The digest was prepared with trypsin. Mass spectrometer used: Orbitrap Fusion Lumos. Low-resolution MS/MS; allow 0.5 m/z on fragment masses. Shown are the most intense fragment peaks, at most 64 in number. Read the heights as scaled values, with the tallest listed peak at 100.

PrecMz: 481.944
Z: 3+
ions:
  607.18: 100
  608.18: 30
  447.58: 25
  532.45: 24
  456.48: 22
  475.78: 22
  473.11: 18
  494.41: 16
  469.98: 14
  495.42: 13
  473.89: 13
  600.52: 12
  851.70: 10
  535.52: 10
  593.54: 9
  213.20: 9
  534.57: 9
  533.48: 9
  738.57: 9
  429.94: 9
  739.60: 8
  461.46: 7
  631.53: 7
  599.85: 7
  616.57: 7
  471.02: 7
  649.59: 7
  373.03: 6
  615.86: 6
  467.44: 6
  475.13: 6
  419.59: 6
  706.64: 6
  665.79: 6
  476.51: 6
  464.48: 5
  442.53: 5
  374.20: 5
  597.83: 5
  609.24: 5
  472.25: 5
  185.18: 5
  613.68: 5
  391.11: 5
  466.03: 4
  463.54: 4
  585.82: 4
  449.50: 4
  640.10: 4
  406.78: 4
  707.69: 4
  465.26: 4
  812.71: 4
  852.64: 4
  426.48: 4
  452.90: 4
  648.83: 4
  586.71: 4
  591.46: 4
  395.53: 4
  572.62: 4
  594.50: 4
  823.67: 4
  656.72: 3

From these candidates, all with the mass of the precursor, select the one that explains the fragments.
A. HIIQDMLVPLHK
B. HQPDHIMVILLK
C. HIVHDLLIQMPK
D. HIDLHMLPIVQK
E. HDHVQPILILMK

A. Tally of matched b and y ions: 12 for A, 4 for B, 6 for C, 6 for D and 3 for E.

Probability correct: 90%
Peak annotations:
607.18	b5
608.18	b5 iso1
475.78	b8(2+)
494.41	y4
851.70	b7
593.54	y5
738.57	b6
649.59	b11(2+)
706.64	y6
852.64	b7 iso1
426.48	b7(2+)
594.50	y5 iso1